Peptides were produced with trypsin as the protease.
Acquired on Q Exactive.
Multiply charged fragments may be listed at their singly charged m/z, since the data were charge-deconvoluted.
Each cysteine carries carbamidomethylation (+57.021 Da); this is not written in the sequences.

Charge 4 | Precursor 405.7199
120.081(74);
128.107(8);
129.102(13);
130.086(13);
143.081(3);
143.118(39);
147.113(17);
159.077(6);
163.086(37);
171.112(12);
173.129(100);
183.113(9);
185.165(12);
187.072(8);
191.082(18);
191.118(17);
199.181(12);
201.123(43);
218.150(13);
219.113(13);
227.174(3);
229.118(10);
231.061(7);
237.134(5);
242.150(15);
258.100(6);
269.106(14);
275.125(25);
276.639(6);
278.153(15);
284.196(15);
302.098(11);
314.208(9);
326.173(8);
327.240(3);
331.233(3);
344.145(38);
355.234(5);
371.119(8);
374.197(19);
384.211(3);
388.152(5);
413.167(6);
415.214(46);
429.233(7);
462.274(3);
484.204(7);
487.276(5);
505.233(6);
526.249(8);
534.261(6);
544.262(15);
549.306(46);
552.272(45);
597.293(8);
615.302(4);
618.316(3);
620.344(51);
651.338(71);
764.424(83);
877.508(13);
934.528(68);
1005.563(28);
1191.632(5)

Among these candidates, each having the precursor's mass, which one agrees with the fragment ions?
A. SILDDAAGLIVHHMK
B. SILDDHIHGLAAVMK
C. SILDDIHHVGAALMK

Answer: A
b and y ion matches: 17 for A, 8 for B and 8 for C.

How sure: confident, 99%
Marked peaks: y1-H2O+ at 129.102 | y1-NH3+ at 130.086 | internal AA at 143.081 | internal GL-CO at 143.118 | y1+ at 147.113 | internal DA-CO at 159.077 | internal GL at 171.112 | a2+ at 173.129 | b2-H2O+ at 183.113 | internal DA at 187.072 | internal IL-CO at 199.181 | b2+ at 201.123 | internal IL at 227.174 | internal LD at 229.118 | internal DD at 231.061 | internal VH at 237.134 | internal AGL at 242.150 | internal HM at 269.106 | internal HH at 275.125 | y4++ at 276.639 | y2+ at 278.153 | internal GLI at 284.196 | internal DDA at 302.098 | b3+ at 314.208 | y5++ at 326.173 | internal LDD at 344.145 | internal AGLI at 355.234 | internal VHH at 374.197 | y3+ at 415.214 | b4+ at 429.233 | internal IVHH at 487.276 | internal VHHM at 505.233 | b5-H2O+ at 526.249 | y4-H2O+ at 534.261 | b5+ at 544.262 | y4+ at 552.272 | b6-H2O+ at 597.293 | b6+ at 615.302 | y5+ at 651.338 | y6+ at 764.424 | y7+ at 877.508 | y8+ at 934.528 | y9+ at 1005.563 | y11+ at 1191.632